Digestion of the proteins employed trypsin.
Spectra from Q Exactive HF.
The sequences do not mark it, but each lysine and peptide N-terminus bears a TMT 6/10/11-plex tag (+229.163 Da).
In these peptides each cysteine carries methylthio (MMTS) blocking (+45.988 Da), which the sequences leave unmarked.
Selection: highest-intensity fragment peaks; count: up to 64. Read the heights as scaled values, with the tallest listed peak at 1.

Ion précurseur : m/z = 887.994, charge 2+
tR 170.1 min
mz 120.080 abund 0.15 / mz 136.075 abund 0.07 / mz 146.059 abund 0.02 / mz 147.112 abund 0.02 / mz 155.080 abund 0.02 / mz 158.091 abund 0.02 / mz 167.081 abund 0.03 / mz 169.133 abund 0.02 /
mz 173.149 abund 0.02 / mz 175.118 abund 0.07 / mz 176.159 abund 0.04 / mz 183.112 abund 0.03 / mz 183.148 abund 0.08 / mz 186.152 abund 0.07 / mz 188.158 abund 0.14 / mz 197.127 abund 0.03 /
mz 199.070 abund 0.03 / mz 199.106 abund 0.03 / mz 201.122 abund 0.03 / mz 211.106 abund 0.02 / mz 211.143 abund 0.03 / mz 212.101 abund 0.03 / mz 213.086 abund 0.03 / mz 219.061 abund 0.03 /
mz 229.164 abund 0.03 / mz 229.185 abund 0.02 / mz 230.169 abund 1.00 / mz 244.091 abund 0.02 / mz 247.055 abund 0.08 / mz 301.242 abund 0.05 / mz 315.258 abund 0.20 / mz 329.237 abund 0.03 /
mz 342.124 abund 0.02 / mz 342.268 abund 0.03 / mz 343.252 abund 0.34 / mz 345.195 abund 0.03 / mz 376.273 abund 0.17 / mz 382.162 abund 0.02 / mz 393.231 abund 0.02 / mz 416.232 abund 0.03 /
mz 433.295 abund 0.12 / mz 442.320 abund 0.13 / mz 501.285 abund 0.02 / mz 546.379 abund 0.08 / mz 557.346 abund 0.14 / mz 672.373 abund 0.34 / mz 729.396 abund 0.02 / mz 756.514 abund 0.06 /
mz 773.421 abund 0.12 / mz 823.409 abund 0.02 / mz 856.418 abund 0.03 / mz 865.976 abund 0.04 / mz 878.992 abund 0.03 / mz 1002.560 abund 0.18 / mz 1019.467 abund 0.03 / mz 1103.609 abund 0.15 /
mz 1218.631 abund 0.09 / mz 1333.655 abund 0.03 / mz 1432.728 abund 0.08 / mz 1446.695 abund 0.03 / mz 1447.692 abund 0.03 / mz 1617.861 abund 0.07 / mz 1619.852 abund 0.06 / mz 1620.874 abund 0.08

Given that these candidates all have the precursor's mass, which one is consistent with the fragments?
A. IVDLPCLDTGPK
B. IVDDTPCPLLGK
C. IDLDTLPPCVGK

Candidate B: IVDDTPCPLLGK. Looking at matched b and y ions, we get 7 for A, 15 for B and 4 for C.

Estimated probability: 0.99
Explained peaks: 230.17 is cleaved tag, 343.25 is b1, 672.37 is b4, 315.26 is a1, 1002.56 is y7, 376.27 is y1, 1103.61 is y8, 557.35 is b3, 442.32 is b2, 433.30 is y2, 773.42 is b5, 1218.63 is y9, 183.15 is PL-28 internal, 546.38 is y3, 1432.73 is y11, 247.06 is PC internal, 756.51 is y5, 1333.66 is y10, 1019.47 is b7, 878.99 is precursor-18^2+, 211.14 is PL internal, 219.06 is PC-28 internal, 199.11 is TP internal